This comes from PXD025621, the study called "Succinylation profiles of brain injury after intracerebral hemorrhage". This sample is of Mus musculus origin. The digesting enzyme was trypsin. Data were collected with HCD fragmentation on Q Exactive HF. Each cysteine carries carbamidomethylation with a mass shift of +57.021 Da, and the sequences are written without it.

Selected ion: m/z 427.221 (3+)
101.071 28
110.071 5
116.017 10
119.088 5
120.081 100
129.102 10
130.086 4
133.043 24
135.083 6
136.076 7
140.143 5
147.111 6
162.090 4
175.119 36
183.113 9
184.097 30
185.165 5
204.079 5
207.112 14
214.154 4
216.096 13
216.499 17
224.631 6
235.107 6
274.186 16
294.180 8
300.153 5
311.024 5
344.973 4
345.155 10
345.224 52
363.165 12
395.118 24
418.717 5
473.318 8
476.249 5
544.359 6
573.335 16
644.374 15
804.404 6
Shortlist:
1. FSQICAK[Succinyl]AVR, probability 99%
Modified residues: succinylation on K7 | Elemental formula: C55H90N16O17S | Share of listed intensity explained: 65% | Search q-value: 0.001 | Source protein: ATP synthase F(1) complex subunit epsilon, mitochondrial (Atp5f1e, P56382) | Location: 15-24 | Order not shown by the fragments: F1-S2
Peaks accounted for:
101.071 28 imm(Q)
110.071 5 none
116.017 10 none
119.088 5 none
120.081 100 imm(F)
129.102 10 none
130.086 4 none
133.043 24 imm(C(cam))
135.083 6 none
136.076 7 none
140.143 5 none
147.111 6 none
162.090 4 none
175.119 36 y1
183.113 9 none
184.097 30 none
185.165 5 none
204.079 5 none
207.112 14 a2
214.154 4 none
216.096 13 internal SQ
216.499 17 none
224.631 6 none
235.107 6 b2
274.186 16 y2
294.180 8 none
300.153 5 internal AK[Succinyl]
311.024 5 none
344.973 4 none
345.155 10 b3-H2O
345.224 52 y3
363.165 12 b3
395.118 24 none
418.717 5 none
473.318 8 none
476.249 5 b4
544.359 6 none
573.335 16 y4
644.374 15 y5
804.404 6 y6